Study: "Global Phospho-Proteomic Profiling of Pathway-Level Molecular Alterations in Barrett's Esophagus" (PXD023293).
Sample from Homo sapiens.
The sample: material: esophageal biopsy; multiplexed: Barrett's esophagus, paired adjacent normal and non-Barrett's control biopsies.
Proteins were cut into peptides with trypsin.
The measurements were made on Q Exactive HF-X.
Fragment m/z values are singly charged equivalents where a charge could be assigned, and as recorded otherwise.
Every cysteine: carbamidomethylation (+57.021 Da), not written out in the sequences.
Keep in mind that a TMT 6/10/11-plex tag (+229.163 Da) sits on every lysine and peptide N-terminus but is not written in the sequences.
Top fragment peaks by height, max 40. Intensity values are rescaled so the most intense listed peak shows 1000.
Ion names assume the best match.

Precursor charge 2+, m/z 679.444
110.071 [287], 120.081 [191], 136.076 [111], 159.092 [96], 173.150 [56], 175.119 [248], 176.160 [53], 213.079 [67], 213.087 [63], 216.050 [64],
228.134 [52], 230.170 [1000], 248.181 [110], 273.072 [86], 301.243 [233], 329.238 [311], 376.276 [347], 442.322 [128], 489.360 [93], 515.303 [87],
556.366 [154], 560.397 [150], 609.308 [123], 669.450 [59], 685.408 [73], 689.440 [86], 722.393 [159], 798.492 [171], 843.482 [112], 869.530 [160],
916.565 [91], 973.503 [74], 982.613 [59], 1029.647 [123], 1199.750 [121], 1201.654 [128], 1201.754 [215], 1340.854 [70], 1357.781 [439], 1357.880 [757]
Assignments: 376.276 (y(1) +K); 489.360 (y(2) +L); 560.397 (y(3) +A); 689.440 (y(4) +E); 916.565 (y(6) +NL); 1029.647 (y(7) +L); 329.238 (b(1) +V); 442.322 (b(2) +L); 556.366 (b(3) +N); 669.450 (b(4) +L); 798.492 (b(5) +E); 869.530 (b(6) +A); 982.613 (b(7) +L); 301.243 (a(1)); 1357.880 (prec); 230.170 (cleaved tag)
Rank 1: VLNLEALK (99%)
Molecular formula: C57[13C]8H114N12[15N]2O16
Matched intensity: 56%
Bonds covered: 7 of 7
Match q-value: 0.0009